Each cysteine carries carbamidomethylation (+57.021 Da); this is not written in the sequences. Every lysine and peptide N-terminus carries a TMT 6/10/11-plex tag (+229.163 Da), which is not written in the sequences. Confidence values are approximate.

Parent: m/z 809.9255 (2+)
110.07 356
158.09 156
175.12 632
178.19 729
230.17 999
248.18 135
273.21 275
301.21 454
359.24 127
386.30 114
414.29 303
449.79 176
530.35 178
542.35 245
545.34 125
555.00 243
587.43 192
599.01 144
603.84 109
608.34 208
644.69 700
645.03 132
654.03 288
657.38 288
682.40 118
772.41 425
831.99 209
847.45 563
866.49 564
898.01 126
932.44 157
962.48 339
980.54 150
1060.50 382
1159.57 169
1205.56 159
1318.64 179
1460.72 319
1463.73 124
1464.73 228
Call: AIQDDCQVITAR
Reliability: 99%
Monoisotopic mass: 1617.8347 Da
Precursor error: +1.1 ppm
Intensity explained: 51%
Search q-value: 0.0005
Residues the ladder does not order: I9-A11
Assignments: 175.12 y1 +R | 847.45 y7 | 962.48 y8 +D | 1205.56 y10 +QD | 1318.64 y11 +I | 301.21 b1 +A | 414.29 b2 +I | 542.35 b3 +Q | 657.38 b4 +D | 772.41 b5 +D | 932.44 b6 +C | 1060.50 b7 +Q | 1159.57 b8 +V | 158.09 y1-NH3 | 273.21 a1 | 386.30 a2 | 230.17 tag ion

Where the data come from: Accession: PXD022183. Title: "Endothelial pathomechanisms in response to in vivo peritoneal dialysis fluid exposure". Organism: Homo sapiens. enzyme=trypsin. Instrument: Q Exactive (fragmentation by HCD).